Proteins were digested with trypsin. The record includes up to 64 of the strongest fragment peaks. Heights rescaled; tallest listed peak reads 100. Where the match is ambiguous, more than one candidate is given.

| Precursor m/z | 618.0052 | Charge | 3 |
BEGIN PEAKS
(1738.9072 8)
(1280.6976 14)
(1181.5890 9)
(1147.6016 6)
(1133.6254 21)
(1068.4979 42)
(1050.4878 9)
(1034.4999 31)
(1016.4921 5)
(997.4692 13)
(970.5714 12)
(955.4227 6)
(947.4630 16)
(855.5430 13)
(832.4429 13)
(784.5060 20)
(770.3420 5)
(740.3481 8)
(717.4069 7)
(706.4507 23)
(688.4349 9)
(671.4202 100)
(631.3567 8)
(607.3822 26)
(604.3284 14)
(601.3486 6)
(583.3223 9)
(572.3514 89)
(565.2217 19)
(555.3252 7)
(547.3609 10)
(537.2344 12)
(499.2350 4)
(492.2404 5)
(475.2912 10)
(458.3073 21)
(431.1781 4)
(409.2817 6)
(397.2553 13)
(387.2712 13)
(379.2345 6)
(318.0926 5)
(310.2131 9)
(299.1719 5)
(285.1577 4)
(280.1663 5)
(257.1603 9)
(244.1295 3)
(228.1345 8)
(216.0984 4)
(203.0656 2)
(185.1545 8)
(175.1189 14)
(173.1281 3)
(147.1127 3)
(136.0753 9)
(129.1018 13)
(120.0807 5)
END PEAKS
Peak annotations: 175.12 is y1; 387.27 is y3; 458.31 is y4; 572.35 is y5; 671.42 is y6; 784.51 is y7; 855.54 is y8; 970.57 is y9; 1133.63 is y10; 1280.70 is y11; 1738.91 is y15; 228.13 is b2; 997.47 is b8; 499.24 is b8^2+; 1068.50 is b9; 1181.59 is b10; 257.16 is y2-NH3; 555.33 is y5-NH3; 1050.49 is b9-H2O; 216.10 is internal NT; 244.13 is internal DK; 285.16 is internal VNA; 299.17 is internal NAL; 120.08 is imm. F; 136.08 is imm. Y
Call: INTDKFYDAIVNALVR
Assignment confidence: 99%
Other possibilities: -
PTMs: none
Elemental formula: C84H134N22O25
Calculated monoisotopic mass: 1850.9890 Da
Precursor mass error: +2.5 ppm
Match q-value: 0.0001
Residues whose order the peaks leave open: T3-K5, L14-V15
Another precursor seems to contribute: VPSIPLVLSDDLESIQK, charge 3, m/z 618.35; its peaks: 147.11 is y1; 475.29 is y4; 604.33 is y5; 607.38 is b6; 706.45 is b7; 832.44 is y7; 947.46 is y8; 1034.50 is y9